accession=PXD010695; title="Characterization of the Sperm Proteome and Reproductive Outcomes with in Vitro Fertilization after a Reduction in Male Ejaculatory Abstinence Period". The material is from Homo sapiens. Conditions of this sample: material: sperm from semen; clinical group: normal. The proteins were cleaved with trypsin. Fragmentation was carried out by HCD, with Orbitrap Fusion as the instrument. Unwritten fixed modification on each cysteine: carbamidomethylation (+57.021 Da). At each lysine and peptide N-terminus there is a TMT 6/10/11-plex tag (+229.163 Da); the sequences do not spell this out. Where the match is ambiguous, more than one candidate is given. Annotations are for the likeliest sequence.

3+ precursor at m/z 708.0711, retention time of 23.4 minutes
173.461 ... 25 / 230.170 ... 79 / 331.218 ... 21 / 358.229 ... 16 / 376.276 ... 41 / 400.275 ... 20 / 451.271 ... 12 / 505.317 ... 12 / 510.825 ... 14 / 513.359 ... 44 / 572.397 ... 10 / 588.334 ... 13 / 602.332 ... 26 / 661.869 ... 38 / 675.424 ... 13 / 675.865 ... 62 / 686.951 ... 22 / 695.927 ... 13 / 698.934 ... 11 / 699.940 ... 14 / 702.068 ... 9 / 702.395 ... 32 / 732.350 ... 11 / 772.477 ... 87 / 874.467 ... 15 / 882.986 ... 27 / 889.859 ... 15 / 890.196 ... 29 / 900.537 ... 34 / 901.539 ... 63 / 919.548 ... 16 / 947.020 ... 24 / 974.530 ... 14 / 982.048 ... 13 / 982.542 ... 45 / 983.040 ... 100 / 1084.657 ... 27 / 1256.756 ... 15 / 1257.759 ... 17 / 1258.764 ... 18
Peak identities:
- y1 +K, 376.28
- y2 +E, 505.32
- y4 +GL, 675.42
- y5 +P, 772.48
- y6 +F, 919.55
- y8 2+ +NK, 695.93
- y11 2+ +NME, 882.99
- b1 +Q, 358.23
- b4 +NME, 732.35
- b6 2+ +NK, 602.33
- b7 2+ +F, 675.87
- y6-H2O, 901.54
- y6-H2O 2+, 451.27
- precursor-H2O 3+, 702.07
- precursor-NH3 3+, 702.40
- whole tag, 230.17
Best candidate: QNMENKFPGLEK (confidence 99%)
Mods: only the fixed ones
Molecular formula: C86[13C]12H159N20[15N]3O26S
Error: +2.5 ppm
Intensity explained: 47%
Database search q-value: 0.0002
Source protein: Inositol polyphosphate 1-phosphatase (INPP1, P49441)
Precursor neutral mass: 2121.191 Da
Order taken from the database: N2-E4, N5-K6, G9-L10